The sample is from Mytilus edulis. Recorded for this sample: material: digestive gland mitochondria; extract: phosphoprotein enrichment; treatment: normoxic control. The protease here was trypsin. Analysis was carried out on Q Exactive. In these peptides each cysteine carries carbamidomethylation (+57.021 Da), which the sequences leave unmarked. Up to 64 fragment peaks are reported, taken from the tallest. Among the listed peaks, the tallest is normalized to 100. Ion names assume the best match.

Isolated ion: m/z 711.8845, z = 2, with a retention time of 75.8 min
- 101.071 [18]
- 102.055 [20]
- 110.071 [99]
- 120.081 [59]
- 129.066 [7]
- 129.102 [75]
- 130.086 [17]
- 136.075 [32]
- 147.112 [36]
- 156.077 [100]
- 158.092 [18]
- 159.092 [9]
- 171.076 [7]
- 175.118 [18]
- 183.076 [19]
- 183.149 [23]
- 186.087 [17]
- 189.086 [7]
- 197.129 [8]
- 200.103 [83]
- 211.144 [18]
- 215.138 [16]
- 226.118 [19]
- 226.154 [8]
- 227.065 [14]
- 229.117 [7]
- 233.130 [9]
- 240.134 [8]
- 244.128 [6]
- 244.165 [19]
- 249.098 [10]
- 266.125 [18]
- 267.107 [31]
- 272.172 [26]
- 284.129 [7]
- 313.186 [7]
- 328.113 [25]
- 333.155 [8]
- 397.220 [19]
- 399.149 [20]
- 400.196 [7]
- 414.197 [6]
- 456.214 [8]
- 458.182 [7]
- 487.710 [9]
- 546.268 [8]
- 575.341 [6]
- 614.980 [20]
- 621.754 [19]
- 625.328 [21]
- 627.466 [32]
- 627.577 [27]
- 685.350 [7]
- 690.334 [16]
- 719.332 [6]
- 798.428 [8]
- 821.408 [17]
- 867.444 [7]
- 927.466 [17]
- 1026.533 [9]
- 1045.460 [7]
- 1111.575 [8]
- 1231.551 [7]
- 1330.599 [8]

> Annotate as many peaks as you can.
{"imm. Q": 101.07, "imm. E": 102.06, "imm. H": 110.07, "y1": 156.08, "b2-NH3": 183.08, "b2": 200.10, "y2-H2O": 266.13, "y2-NH3": 267.11, "b3": 313.19, "y3": 397.22, "y5": 625.33, "b6": 685.35, "b7": 798.43, "y7": 867.44, "b8": 927.47, "b9": 1026.53}

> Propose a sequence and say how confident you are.
AQIDKELEVLQH (prob. 0.99)

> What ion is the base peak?
m/z 156.077, ion y1, the last residue (H), charge 1+.

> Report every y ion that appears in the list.
y1, y3, y5 and y7.

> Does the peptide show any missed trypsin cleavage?
Missed cleavage count: 1; located after K5.